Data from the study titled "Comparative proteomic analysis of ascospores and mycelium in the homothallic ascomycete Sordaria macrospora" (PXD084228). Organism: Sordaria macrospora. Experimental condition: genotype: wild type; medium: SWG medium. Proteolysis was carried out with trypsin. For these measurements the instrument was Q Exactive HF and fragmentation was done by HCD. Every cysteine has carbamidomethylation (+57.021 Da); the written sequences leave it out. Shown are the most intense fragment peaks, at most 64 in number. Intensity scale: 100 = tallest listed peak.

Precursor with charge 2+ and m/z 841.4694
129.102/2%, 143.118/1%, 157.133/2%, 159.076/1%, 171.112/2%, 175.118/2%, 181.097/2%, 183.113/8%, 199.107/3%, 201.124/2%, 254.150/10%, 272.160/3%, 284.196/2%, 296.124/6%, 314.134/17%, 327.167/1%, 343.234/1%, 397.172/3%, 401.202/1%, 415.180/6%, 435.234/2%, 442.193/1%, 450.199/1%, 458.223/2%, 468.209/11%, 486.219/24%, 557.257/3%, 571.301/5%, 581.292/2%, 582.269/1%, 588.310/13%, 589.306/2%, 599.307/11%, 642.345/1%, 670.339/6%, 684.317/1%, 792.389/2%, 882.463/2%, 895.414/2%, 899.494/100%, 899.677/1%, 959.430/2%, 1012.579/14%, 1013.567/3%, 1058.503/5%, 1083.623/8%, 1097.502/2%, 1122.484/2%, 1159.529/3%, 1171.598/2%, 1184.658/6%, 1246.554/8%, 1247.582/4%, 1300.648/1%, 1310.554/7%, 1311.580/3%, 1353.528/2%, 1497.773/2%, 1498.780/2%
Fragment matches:
y1 +R: 175.118
y6: 588.310
y9 +PTI: 899.494
y10 +I: 1012.579
y11 +A: 1083.623
y12 +T: 1184.658
y15 +PTD: 1497.773
b6: 599.307
b7 +A: 670.339
y9-NH3: 882.463
b6-H2O: 581.292
a2: 157.133
a7: 642.345
int SA: 159.076
int PT-CO: 171.112
int PT-H2O: 181.097
int PT: 199.107
int PTD-H2O: 296.124
int PTD: 314.134
int PSAA: 327.167
int DTAI: 401.202
int PTDT: 415.180
int PTDTA: 486.219
y15 M+1: 1498.780
Rank 1: AIPTDTAIPTIPSAASR (90%)
Error: +11.6 ppm; Bonds covered: 7 of 16; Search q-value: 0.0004; Protein: Acetolactate synthase (SMACR_01814, A0A8S9A3I5); Species: Sordaria macrospora; Order not shown by the fragments: A1-I2, P3-D5, P9-I11, P12-S16
Another precursor seems to contribute: ISAVSTYFETM[Oxidation]PYR, 2+, precursor 840.90. Ions: b2 201.124, b3 272.160, y3 435.234, y4 582.269, y7 959.430, y8 1122.484